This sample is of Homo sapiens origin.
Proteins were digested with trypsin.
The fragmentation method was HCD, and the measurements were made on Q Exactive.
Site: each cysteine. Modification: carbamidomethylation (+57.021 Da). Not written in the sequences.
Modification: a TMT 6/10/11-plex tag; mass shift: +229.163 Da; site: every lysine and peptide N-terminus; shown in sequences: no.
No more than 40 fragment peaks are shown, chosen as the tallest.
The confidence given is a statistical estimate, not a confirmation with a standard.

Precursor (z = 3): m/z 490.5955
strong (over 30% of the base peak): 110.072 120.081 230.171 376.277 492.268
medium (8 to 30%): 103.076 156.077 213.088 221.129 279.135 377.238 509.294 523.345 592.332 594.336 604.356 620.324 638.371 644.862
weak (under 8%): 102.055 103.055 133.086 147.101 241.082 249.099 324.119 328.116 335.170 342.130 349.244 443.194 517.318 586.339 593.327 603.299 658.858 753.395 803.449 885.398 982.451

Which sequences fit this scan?
FDQPDDFK - near certain

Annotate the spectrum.
* 120.081 = F immonium
* 213.088 = internal PD
* 230.171 = whole tag
* 328.116 = internal PDD
* 349.244 = a(1)
* 376.277 = y(1)
* 377.238 = b(1)
* 492.268 = b(2)
* 523.345 = y(2)
* 592.332 = a(3)
* 603.299 = b(3)-NH3
* 620.324 = b(3)
* 638.371 = y(3)
* 753.395 = y(4)

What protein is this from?
Basement membrane-specific heparan sulfate proteoglycan core protein (HSPG2, P98160), residues 544 to 551.